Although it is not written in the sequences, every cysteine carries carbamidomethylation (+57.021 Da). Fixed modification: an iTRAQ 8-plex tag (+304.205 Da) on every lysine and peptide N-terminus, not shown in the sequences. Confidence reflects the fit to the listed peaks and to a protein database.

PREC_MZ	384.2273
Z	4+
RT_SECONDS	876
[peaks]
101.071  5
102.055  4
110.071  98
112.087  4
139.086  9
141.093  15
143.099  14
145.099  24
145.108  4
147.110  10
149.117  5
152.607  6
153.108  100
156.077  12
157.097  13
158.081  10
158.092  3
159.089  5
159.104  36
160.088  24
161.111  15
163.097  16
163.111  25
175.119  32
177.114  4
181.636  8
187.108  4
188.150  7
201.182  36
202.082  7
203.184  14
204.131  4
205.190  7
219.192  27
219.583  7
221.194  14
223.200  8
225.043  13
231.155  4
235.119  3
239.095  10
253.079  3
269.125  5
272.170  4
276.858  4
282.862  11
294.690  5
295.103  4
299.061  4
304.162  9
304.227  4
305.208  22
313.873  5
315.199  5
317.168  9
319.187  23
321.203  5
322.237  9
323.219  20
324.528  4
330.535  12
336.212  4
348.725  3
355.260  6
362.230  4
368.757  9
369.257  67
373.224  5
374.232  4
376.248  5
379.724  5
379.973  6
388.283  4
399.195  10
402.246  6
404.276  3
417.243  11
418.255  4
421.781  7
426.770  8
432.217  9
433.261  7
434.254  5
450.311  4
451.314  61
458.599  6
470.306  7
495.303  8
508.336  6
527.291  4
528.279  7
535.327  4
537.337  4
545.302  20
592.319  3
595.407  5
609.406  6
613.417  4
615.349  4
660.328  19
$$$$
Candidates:
  KHDQLER | 99%
Modifications: only the fixed ones
Calculated monoisotopic mass: 1532.8884 Da
Precursor error: -5.4 ppm
Bonds covered: 6 of 6
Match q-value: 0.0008
Order not fixed by the main ion series: none
Assignments: 110.071 [imm. H]; 369.257 [b1++]; 175.119 [y1+]; 545.302 [y4+]; 660.328 [y5+]; 330.535 [b3+++]; 417.243 [y3+]; 399.195 [y6++]; 304.162 [y2+]; 495.303 [b3++]; 528.279 [y4-NH3+]; 379.973 [parent-NH3++++]; 373.224 [b4+++]; 379.724 [parent-H2O++++]; 101.071 [imm. Q]; 102.055 [imm. E]; 112.087 [imm. R-NH3]; 527.291 [y4-H2O+]; 158.092 [y1-NH3+]

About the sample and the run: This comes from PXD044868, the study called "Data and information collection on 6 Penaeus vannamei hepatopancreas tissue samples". Sample: Penaeus vannamei. Protease for the digest: trypsin. Instrument used: Q Exactive HF.